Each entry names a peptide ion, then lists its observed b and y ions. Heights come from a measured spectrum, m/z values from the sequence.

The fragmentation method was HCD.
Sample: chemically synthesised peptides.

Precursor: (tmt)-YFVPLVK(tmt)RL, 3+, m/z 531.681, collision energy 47
132.102[10] y1
288.203[50] y2
393.234[760] b1
477.837[160] y6^2
527.371[50] y7^2
540.302[1000] b2
600.905[30] y8^2
639.370[760] b3
645.461[20] y3
653.420[60] b7^2
736.423[30] b4
744.529[30] y4
849.507[90] b5
857.613[30] y5
948.576[20] b6
954.666[310] y6
1053.735[30] y7
1200.803[30] y8

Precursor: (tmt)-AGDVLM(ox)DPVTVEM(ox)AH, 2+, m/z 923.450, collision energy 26
156.077[1000] y1
227.114[400] y2
301.207[90] b1
358.229[20] b2
374.149[270] y3
473.256[450] b3
503.192[290] y4
572.324[170] b4
602.260[130] y5
685.408[170] b5
703.308[200] y6
832.444[140] b6
899.429[560] y8
947.471[730] b7
1014.456[30] y9
1143.592[200] b9
1161.491[20] y10
1244.639[70] b10
1274.576[20] y11
1343.708[90] b11
1373.644[40] y12
1472.750[70] b12
1619.786[30] b13
1690.823[70] b14

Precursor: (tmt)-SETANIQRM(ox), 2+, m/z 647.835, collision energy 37
166.053[83] y1
317.202[125] b1
446.245[208] b2
547.292[208] b3
565.312[250] b8^2
618.330[333] b4
732.373[1000] b5
845.457[417] b6
973.515[292] b7

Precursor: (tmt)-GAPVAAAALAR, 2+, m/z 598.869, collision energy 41
175.119[940] y1
246.156[110] y2
287.192[660] b1
358.229[740] b2
359.240[120] y3
420.259[30] y9^2
430.277[100] y4
455.282[80] b3
501.314[90] y5
554.350[420] b4
572.352[120] y6
625.387[780] b5
643.389[240] y7
696.424[600] b6
742.457[110] y8
767.461[520] b7
838.498[590] b8
839.510[1000] y9
910.547[160] y10
951.582[120] b9

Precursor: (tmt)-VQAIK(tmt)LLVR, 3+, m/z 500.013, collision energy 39
175.119[100] y1
329.239[20] b1
457.297[10] b2
485.852[10] y6^2
499.842[130] b5^2
500.355[1000] y4
521.371[10] y7^2
528.334[20] b3
556.384[100] b6^2
585.400[60] y8^2
612.926[100] b7^2
662.460[50] b8^2

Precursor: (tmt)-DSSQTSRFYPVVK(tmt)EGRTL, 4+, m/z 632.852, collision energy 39
132.102[140] y1
233.150[210] y2
345.197[590] b1
389.251[30] y3
409.926[30] y9^3
432.229[260] b2
446.272[530] y4
466.790[80] y6^2
496.254[490] b7^2
516.324[160] y7^2
519.261[350] b3
565.858[100] y8^2
569.788[320] b8^2
575.315[240] y5
594.347[70] y13^3
614.385[1000] y9^2
647.320[420] b4
651.320[610] b9^2
652.031[260] b13^3
695.046[390] b14^3
695.916[230] y10^2
699.727[40] y16^3
699.846[140] b10^2
714.053[180] b15^3
728.737[200] y17^3
748.367[200] b5
749.380[320] b11^2
769.451[240] y11^2
798.915[100] b12^2
835.399[90] b6
932.573[50] y6
1227.762[80] y9